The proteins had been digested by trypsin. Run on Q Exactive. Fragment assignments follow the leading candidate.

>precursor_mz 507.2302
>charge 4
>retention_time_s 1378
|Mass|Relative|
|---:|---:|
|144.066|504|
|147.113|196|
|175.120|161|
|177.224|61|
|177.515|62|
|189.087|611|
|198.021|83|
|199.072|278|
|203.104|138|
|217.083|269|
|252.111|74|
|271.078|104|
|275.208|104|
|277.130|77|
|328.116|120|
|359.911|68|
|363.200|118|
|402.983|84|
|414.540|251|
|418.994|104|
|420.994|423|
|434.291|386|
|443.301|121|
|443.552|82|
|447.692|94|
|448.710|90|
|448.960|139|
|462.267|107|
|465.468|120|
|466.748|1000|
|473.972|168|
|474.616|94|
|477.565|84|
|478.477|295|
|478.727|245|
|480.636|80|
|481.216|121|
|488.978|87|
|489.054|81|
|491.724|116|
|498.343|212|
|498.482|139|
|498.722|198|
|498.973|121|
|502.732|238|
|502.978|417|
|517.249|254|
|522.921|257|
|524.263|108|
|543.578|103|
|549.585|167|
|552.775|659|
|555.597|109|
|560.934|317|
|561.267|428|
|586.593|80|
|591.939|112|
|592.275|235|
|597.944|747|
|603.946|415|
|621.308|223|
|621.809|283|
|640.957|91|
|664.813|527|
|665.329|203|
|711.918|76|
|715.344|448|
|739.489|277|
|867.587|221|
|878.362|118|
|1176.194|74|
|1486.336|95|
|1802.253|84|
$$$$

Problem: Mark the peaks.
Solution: 175.12 y1, 363.20 y3, 462.27 y4, 466.75 y8++, 524.26 y9++, 552.78 y10++, 621.31 y11++, 414.54 y11+++, 664.81 y12++, 443.55 y12+++, 715.34 y13++, 522.92 y14+++, 560.93 y15+++, 603.95 y16+++, 478.48 y17++++, 217.08 b2, 199.07 b2-H2O, 328.12 b3-H2O, 189.09 a2, 502.73 precursor-H2O++++, 502.98 precursor-NH3++++, 252.11 internal NH, 478.73 y17++++ isotope, 561.27 y15+++ isotope, 621.81 y11++ isotope

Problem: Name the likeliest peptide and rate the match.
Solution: DTENHTSHGDGRQEVTSR
Estimated confidence: near certain